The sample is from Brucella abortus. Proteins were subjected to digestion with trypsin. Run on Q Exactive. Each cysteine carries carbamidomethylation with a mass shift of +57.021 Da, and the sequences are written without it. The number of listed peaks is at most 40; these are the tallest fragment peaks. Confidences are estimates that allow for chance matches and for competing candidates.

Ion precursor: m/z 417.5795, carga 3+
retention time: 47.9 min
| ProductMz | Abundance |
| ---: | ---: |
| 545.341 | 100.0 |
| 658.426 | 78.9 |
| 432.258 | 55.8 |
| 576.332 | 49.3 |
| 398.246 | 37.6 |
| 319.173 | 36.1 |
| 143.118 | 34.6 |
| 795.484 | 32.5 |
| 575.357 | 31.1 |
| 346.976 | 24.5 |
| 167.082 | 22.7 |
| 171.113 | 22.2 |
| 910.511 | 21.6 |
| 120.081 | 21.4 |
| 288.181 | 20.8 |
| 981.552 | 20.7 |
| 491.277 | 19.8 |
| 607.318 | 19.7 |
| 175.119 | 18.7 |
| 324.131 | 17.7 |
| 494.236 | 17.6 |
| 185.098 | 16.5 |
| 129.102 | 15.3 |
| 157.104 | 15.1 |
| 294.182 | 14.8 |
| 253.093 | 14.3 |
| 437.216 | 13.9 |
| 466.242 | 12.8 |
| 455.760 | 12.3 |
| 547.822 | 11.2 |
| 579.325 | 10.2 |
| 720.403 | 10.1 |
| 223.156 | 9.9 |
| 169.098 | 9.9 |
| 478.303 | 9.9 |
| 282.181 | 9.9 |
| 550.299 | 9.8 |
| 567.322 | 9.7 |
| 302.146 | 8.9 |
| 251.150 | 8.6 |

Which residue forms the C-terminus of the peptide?
R = arginine.

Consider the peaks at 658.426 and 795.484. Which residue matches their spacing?
Gap of 137.058 observed, consistent with residue mass 137.059 for histidine (H).

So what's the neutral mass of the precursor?
M = (m/z − 1.00728) × 3 = 1249.717 Da.

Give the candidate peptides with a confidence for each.
- VGLADHLIIGSR	99%

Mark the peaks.
a2 (129.102), internal GL-CO (143.118), internal GL (171.113), y1 (175.119), internal HL-CO (223.156), internal HL (251.150), internal DH (253.093), y3-NH3 (302.146), y3 (319.173), internal ADH (324.131), y7²⁺ (398.246), y4 (432.258), internal LADH (437.216), y8²⁺ (455.760), y9²⁺ (491.277), y5 (545.341), y10²⁺ (547.822), y11-H2O²⁺ (567.322), y11²⁺ (576.332), y6 (658.426), y7 (795.484), y8 (910.511), y9 (981.552)